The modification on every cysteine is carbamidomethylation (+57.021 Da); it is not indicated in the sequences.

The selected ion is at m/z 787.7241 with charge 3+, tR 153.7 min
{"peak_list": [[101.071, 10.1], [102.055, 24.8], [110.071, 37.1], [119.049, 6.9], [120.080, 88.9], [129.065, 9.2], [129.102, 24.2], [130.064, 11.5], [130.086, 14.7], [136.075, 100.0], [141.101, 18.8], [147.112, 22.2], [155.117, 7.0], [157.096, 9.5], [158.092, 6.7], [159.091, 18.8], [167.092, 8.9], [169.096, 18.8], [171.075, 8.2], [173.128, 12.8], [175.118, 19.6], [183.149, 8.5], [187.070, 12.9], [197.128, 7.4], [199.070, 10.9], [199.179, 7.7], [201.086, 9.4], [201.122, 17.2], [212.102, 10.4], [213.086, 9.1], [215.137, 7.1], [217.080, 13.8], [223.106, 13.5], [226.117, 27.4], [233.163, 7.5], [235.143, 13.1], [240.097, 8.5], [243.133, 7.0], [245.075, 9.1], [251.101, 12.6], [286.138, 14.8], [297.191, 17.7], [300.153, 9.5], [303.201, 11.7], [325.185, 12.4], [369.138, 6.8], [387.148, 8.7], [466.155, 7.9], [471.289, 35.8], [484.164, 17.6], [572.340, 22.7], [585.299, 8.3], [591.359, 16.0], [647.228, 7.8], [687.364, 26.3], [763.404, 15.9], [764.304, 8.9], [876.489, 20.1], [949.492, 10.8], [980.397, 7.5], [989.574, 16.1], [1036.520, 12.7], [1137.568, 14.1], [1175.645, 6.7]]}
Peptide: EGAEDYVFSLLTSYVDTPAGVK - 99%
PTMs: none
Calculated monoisotopic mass: 2360.1424 Da
Error: +3.4 ppm
Backbone bonds with an ion: 11 of 21
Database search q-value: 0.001
Order not shown by the fragments: E1-G2, A3-E4, D5-V7, F8-L11, Y14-V15, P18-A19, G20-V21
Peaks accounted for: y1 +K 147.11 | y3 +GV 303.20 | y5 +PA 471.29 | y6 +T 572.34 | y7 +D 687.36 | y9 +YV 949.49 | y10 +S 1036.52 | y11 +T 1137.57 | b2 +EG 187.07 | b4 +AE 387.15 | b7 +DYV 764.30 | y1-H2O 129.10 | y1-NH3 130.09 | b3-H2O 240.10 | b4-H2O 369.14 | b5-H2O 484.16 | b6-H2O 647.23 | b9-H2O 980.40 | a1 102.06 | int. GA-CO 101.07 | int. GA 129.07 | int. PA-CO 141.10 | int. GV 157.10 | int. PA 169.10 | int. SL-CO 173.13 | int. LT-H2O 197.13 | int. DT-H2O 199.07 | int. AE 201.09 | int. SL 201.12 | int. LT 215.14 | int. DT 217.08 | int. SY-CO 223.11 | int. PAG 226.12 | int. ED 245.08 | int. SY 251.10 | int. PAGV 325.19 | imm F 120.08 | imm Y 136.08

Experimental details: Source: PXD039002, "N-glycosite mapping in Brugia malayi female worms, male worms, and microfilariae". Biological source: Brugia malayi. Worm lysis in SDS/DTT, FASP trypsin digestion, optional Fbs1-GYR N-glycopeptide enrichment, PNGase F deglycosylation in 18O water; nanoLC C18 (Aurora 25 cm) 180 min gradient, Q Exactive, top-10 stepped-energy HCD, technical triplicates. Recorded for this sample: material: microfilariae; time: microfilariae; treatment: PNGase F deglycosylation in 18O water; extract: total tryptic peptides (no enrichment). The peptides come from proteins digested with trypsin. Acquisition details: instrument Q Exactive, fragmentation HCD.